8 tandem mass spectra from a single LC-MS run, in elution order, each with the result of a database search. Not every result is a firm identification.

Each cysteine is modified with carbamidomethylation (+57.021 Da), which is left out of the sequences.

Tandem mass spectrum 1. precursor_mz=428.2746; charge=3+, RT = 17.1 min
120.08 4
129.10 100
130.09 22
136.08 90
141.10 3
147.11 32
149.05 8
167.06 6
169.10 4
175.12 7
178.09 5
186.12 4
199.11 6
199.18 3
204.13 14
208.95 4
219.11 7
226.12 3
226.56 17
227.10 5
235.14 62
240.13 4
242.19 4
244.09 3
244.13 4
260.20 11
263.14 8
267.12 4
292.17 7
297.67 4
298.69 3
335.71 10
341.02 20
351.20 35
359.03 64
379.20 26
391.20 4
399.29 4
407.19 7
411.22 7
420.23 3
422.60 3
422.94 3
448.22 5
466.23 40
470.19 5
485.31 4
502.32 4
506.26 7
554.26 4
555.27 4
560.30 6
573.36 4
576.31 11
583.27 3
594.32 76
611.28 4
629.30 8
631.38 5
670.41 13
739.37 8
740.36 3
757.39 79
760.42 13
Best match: KKVEKPALEIK
Confidence: 99%
Share of listed intensity explained: 23%
Taxon: Fervidobacterium pennivorans
Peaks accounted for: b2^2 at 129.10, y1-17 at 130.09, y1 at 147.11, y2-18 at 242.19, y2 at 260.20, b5-17^2 at 298.69, y6^2 at 335.71, PALE internal at 411.22, parent-17^3 at 422.60, parent-17^3 M+1 at 422.94, b4 at 485.31, y4 at 502.32, y5 at 573.36, y6 at 670.41
Probable second peptide in the scan: VYKDFGK (2+, m/z 428.73): y2 at 204.13, b2 at 263.14, y3 at 351.20, y4 at 466.23, b4 at 506.26, y5 at 594.32, y6 at 757.39

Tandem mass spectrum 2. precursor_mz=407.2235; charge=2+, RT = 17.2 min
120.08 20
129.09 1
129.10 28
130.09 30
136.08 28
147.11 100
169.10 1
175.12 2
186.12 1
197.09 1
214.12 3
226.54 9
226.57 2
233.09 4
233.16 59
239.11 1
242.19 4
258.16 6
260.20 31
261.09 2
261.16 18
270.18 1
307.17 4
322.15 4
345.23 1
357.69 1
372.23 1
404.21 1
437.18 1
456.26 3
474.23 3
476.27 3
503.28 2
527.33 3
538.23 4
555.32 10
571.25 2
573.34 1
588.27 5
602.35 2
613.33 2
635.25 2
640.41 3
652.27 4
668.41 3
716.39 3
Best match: VTHMLGR
Confidence: 90%
Share of listed intensity explained: 3%
Taxon: Fervidobacterium pennivorans
Peaks accounted for: y1 at 175.12, y5^2 at 307.17, y3 at 345.23, y6^2 at 357.69, y4 at 476.27, y5 at 613.33

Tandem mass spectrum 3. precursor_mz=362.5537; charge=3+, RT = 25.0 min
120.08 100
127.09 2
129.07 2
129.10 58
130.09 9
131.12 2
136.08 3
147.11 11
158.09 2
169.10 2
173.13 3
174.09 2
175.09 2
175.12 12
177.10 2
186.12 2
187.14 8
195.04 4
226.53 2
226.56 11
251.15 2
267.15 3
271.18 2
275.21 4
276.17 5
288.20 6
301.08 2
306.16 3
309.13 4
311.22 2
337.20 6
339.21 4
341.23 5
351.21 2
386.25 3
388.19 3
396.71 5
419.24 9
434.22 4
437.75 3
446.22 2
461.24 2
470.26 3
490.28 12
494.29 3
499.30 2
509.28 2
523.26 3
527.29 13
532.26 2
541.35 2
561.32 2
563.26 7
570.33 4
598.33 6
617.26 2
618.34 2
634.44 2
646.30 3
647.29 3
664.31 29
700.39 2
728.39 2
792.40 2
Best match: NSLHLFVKK
Confidence: 95%
Share of listed intensity explained: 45%
Taxon: Fervidobacterium pennivorans
Peaks accounted for: F immonium at 120.08, y1-18 at 129.10, y1-17 at 130.09, y1 at 147.11, a2 at 174.09, y2 at 275.21, y6^2 at 386.25, b4-18 at 434.22, y5 at 634.44

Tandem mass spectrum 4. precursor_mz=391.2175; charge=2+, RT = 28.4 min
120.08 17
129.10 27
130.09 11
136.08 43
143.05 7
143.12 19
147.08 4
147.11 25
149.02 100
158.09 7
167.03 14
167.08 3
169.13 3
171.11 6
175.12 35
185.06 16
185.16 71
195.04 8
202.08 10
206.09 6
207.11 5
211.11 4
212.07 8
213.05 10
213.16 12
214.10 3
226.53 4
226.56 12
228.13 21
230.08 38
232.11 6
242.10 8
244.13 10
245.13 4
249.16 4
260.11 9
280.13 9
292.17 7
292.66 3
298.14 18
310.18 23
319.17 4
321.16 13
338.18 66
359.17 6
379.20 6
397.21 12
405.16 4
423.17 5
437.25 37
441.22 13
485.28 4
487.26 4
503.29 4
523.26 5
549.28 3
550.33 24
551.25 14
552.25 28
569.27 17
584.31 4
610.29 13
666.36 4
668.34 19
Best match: LVSMGFK
Confidence: 75%
Peaks accounted for: F immonium at 120.08, y1-18 at 129.10, y1-17 at 130.09, y1 at 147.11, a2 at 185.16, b2 at 213.16, SMGF internal at 423.17, y5-17 at 552.25, y5 at 569.27, y6 at 668.34

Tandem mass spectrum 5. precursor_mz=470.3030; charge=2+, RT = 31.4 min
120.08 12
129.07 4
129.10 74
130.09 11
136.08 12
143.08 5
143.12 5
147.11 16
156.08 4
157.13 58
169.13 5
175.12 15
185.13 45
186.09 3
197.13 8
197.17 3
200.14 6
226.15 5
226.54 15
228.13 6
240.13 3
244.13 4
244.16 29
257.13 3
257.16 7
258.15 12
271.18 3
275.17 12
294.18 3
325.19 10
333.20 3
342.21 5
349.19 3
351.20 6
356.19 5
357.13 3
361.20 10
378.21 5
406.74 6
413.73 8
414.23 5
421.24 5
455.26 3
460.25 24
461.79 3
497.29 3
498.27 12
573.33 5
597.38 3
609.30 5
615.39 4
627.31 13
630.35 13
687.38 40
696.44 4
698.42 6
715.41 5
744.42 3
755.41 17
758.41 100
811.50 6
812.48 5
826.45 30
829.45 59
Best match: KLNLQVPK
Confidence: 90%
Share of listed intensity explained: 19%
Taxon: Fervidobacterium pennivorans
Peaks accounted for: y1-18 at 129.10, y1-17 at 130.09, y1 at 147.11, b4-18^2 at 226.15, y2 at 244.16, parent-17^2 at 461.79, b5 at 597.38, b6 at 696.44, y6 at 698.42, y7 at 811.50
Probable second peptide in the scan: IAKEFGFK (2+, m/z 470.27): b2 at 185.13, y2 at 294.18, y3 at 351.20, y4 at 498.27, y5 at 627.31, y6 at 755.41, y7 at 826.45

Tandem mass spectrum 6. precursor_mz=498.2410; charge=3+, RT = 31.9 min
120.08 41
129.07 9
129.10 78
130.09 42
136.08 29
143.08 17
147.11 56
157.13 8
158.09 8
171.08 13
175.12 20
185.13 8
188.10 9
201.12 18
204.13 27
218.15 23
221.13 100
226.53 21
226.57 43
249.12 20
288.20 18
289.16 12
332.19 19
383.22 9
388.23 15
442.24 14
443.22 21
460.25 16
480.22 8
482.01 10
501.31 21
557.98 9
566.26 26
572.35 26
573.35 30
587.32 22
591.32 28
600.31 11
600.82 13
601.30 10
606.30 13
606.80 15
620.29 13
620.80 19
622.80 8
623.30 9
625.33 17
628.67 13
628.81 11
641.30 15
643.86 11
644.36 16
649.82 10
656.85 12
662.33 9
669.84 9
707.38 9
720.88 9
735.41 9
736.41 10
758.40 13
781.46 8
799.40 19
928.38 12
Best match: TFIATCHSEEIGK
Confidence: 99%
Share of listed intensity explained: 36%
Taxon: Fervidobacterium pennivorans
Peaks accounted for: F immonium at 120.08, y1-18 at 129.10, y1-17 at 130.09, y1 at 147.11, y2 at 204.13, a2 at 221.13, b2 at 249.12, y8^2 at 480.22, y10^2 at 566.26, y11^2 at 622.80, y6 at 662.33, y7 at 799.40

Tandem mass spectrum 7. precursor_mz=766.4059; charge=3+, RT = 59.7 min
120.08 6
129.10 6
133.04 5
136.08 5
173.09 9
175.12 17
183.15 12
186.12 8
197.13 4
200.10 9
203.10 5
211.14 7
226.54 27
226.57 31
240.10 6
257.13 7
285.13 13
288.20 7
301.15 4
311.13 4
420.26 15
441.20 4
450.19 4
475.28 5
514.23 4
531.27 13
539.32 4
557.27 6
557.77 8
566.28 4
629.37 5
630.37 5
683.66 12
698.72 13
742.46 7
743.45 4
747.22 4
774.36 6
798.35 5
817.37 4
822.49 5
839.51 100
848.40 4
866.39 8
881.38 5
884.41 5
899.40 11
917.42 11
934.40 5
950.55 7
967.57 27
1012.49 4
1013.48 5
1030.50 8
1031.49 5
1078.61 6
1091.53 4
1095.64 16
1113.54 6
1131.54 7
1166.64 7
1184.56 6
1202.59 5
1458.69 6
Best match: FHTQTGGSTLTAQQPLNNIIR
Confidence: 99%
Share of listed intensity explained: 64%
Taxon: Fervidobacterium pennivorans
Peaks accounted for: F immonium at 120.08, TA internal at 173.09, y1 at 175.12, PL-28 internal at 183.15, AQ internal at 200.10, PL internal at 211.14, QQ internal at 257.13, b2 at 285.13, y2 at 288.20, TAQ internal at 301.15, y7^2 at 420.26, b4 at 514.23, b11-18^2 at 557.27, b11-17^2 at 557.77, b11^2 at 566.28, y5 at 629.37, y6 at 742.46, b8-18 at 798.35, y7-17 at 822.49, y7 at 839.51, b9-18 at 899.40, b9 at 917.42, y8-17 at 950.55, y8 at 967.57, b10-18 at 1012.49, b10-17 at 1013.48, b10 at 1030.50, y9-17 at 1078.61, y9 at 1095.64, b11-18 at 1113.54, b11 at 1131.54, y10 at 1166.64, b12-18 at 1184.56, b12 at 1202.59, b14 at 1458.69

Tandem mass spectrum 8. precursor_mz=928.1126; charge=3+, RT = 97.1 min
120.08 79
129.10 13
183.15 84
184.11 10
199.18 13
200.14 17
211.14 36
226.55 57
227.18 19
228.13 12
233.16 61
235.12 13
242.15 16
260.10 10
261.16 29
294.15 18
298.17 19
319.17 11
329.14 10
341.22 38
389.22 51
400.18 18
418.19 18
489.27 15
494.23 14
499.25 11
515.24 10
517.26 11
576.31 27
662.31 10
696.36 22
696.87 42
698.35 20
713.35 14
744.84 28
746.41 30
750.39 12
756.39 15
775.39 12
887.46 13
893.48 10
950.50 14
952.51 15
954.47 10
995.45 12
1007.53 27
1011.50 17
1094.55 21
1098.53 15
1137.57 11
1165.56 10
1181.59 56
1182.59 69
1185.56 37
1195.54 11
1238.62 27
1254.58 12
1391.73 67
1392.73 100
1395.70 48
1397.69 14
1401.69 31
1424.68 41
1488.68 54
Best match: FLQMFGDTALGIPHADFENALAEM(ox)K
Confidence: 90%
Share of listed intensity explained: 25%
Taxon: Fervidobacterium pennivorans
Peaks accounted for: F immonium at 120.08, y1-18 at 129.10, a2 at 233.16, ALG internal at 242.15, b2 at 261.16, y2 at 294.15, b3 at 389.22, y4 at 494.23, y13^2 at 744.84, y11 at 1254.58, y13-64 at 1424.68, y13 at 1488.68
Probable second peptide in the scan: ILNIYTNAEIDSLFTK (2+, m/z 928.00): b2 at 227.18, b3 at 341.22, y10 at 1137.57, y11 at 1238.62, y12 at 1401.69

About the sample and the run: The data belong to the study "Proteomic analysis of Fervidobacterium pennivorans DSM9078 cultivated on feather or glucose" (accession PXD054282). Material from Fervidobacterium pennivorans DSM 9078 was analysed. Sample details: strain: DSM 9078; genome: CP003260. Digestion was done with trypsin. Instrument | Orbitrap Exploris 480.